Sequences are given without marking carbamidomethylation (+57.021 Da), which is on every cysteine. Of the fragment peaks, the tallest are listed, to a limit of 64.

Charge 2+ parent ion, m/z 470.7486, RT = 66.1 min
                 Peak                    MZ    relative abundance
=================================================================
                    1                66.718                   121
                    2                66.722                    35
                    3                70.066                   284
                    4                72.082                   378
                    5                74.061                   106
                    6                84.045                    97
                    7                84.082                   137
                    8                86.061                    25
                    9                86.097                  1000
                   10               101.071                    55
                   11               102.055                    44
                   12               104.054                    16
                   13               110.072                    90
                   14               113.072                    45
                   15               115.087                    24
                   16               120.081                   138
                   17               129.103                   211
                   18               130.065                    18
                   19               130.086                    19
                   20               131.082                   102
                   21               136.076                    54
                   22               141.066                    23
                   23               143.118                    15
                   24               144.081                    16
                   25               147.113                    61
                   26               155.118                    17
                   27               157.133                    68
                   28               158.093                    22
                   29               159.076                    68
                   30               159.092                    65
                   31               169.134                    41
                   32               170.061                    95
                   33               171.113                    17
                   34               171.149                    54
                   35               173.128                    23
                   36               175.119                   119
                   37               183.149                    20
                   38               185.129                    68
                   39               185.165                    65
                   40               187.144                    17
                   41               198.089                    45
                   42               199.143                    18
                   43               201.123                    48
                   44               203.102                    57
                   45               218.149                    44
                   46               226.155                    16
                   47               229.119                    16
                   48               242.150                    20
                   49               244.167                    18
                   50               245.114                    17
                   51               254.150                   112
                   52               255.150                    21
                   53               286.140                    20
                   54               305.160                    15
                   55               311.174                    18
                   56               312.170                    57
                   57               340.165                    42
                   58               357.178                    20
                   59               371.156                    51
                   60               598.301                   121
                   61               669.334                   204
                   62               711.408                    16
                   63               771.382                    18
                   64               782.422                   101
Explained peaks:
m/z 86.097: Imm-L/I
m/z 669.334: y5
m/z 120.081: Imm-F
m/z 598.301: y4
m/z 175.119: y1
m/z 254.150: b3-18
m/z 74.061: Imm-T
m/z 131.082: a2
m/z 782.422: y6
m/z 84.045: Imm-E-18
m/z 157.133: int. LA-28
m/z 185.129: int. LA
m/z 159.076: b2
m/z 102.055: Imm-E
m/z 141.066: b2-18
m/z 158.093: y1-17
m/z 244.167: a3
m/z 305.160: y2-17
Peptide candidates:
1. GTLAEFFR, almost certain
Chemical formula: C44H65N11O12 | Precursor error: +1.3 ppm | Bond coverage: 4 of 7 | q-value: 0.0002 | Protein match: DUF885 domain-containing protein (MXAN_2860, Q1D8F2) | Location: 321-328 | Protein's organism: Myxococcus xanthus

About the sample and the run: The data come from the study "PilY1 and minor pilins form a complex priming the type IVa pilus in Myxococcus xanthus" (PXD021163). The material is from Myxococcus xanthus DK 1622. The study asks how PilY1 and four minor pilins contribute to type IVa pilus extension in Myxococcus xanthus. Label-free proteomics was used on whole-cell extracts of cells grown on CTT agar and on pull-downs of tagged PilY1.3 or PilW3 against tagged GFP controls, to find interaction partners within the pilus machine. Sample details: strain: DK1622 derivative. Digested with trypsin. Instrument used: Q Exactive.